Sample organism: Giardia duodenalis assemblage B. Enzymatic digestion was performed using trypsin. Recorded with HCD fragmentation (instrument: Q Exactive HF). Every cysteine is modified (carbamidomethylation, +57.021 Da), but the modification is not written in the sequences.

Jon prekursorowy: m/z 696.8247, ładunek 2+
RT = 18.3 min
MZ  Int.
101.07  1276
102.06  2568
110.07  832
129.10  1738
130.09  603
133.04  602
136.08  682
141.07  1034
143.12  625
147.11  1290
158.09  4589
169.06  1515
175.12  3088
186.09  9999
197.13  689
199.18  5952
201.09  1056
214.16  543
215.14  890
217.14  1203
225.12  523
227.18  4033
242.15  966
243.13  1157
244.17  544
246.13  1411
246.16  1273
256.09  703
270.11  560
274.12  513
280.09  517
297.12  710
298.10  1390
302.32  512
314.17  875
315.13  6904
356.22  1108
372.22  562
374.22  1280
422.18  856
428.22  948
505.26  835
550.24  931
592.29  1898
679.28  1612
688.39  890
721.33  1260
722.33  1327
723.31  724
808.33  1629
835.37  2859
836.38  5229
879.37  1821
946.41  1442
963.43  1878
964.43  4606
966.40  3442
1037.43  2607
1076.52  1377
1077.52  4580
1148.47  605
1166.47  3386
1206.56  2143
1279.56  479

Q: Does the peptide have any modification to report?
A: No, none.

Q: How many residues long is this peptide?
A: Number of residues: 12.

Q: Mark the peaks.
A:
mz,ion
175.12,y1+
422.18,y3+
550.24,y4+
679.28,y5+
808.33,y6+
879.37,y7+
966.40,y8+
1037.43,y9+
1166.47,y10+
1279.56,y11+
227.18,b2+
356.22,b3+
158.09,y1-NH3+
1148.47,y10-H2O+
199.18,a2+
314.17,int. LEA
101.07,immonium Q
102.06,immonium E
133.04,immonium C(cam)

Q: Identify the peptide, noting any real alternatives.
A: ILEASAEEQSCR
Confidence in the match: 0.99
Alternatives: nothing close
Likely interfering peptide: NAELQNESMQAR, charge 2, m/z 695.82; its peaks: b2+ 186.09, y2+ 246.16, b3+ 315.13, y3+ 374.22, y4+ 505.26, y5+ 592.29, y6+ 721.33, y7+ 835.37, y8+ 963.43, y9+ 1076.52